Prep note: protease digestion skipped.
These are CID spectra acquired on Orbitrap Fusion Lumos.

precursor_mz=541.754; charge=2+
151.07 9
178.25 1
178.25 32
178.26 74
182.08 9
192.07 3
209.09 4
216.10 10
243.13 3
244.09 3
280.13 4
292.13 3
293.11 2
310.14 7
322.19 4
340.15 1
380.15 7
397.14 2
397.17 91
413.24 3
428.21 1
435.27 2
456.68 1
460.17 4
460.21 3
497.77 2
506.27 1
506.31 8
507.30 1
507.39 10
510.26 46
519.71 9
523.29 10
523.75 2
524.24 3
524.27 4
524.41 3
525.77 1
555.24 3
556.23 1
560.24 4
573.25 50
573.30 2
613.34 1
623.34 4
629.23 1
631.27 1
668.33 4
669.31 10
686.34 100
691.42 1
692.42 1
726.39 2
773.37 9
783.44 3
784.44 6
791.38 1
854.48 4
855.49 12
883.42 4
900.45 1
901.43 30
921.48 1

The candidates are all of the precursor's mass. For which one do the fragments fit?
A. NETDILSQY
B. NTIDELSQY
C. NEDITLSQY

Option A.

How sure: 99%
Peak identities: b6 (686.34), y3 (397.17), b5 (573.25), y4 (510.26), b8 (901.43), b6-NH3 (669.31), a2 (216.10), b7 (773.37), y1 (182.08), y3-NH3 (380.15), y2 (310.14), b6-H2O (668.33), y5 (623.34), b8-H2O (883.42), b4 (460.17), b2 (244.09), y2-H2O (292.13), b5-H2O (555.24), y2-NH3 (293.11), b5-NH3 (556.23)